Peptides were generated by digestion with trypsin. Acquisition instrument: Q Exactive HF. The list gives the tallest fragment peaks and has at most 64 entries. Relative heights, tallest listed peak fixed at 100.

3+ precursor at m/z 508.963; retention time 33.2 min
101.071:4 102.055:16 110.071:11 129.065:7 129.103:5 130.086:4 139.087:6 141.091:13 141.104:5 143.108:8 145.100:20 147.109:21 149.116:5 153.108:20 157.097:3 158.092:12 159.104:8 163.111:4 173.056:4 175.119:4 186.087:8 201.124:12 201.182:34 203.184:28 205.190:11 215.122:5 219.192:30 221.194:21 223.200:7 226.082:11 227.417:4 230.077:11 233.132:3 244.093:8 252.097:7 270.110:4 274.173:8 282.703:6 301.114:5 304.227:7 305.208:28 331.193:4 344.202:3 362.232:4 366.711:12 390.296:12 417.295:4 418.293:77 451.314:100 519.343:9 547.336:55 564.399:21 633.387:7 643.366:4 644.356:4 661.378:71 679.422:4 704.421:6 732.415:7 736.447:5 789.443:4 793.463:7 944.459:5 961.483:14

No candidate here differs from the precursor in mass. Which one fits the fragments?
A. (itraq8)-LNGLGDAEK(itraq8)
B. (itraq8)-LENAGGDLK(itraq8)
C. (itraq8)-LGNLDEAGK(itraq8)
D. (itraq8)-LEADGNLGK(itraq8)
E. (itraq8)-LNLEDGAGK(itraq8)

(B)
b and y ion matches: 2 for A, 12 for B, 2 for C, 3 for D and 2 for E.

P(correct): 99%
Fragment assignments: 451.314 y1 | 564.399 y2 | 282.703 y2++ | 679.422 y3 | 736.447 y4 | 793.463 y5 | 418.293 b1 | 547.336 b2 | 661.378 b3 | 732.415 b4 | 789.443 b5 | 961.483 b7 | 643.366 b3-H2O | 644.356 b3-NH3 | 944.459 b7-NH3 | 390.296 a1 | 519.343 a2 | 633.387 a3 | 704.421 a4 | 101.071 AG-CO internal | 129.065 AG internal | 158.092 NA-CO internal | 173.056 GD internal | 186.087 NA internal | 226.082 EN-H2O internal | 230.077 GGD internal | 244.093 EN internal | 301.114 AGGD internal | 102.055 E immonium | 305.208 cleaved tag